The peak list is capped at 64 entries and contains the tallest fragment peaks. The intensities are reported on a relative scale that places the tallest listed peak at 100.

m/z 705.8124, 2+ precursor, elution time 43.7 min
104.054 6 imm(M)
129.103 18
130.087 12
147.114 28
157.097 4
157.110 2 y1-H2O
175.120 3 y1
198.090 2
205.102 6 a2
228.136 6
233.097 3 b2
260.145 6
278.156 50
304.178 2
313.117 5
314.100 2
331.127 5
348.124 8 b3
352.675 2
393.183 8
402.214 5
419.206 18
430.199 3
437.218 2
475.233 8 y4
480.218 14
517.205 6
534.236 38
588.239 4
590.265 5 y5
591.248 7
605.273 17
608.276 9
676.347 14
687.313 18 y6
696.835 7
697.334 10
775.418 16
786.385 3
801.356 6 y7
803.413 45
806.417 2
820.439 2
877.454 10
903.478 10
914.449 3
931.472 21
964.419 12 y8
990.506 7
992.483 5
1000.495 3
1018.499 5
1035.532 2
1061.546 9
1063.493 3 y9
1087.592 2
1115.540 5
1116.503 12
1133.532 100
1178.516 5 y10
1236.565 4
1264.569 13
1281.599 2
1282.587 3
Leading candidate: TMDVYNPDGQDR - 0.85
Elemental formula: C57H87N17O23S
Calculated mass: 1409.5881 Da
Precursor mass error: +15.7 ppm
Explained intensity: 12%
Neutral mass: 1409.610 Da
Peptide ends: one end was not made by the enzyme
Residues the ladder does not order: T1-M2, G9-D11

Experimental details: Proteins were digested with trypsin. For these measurements the instrument was Orbitrap Fusion Lumos and fragmentation was done by HCD.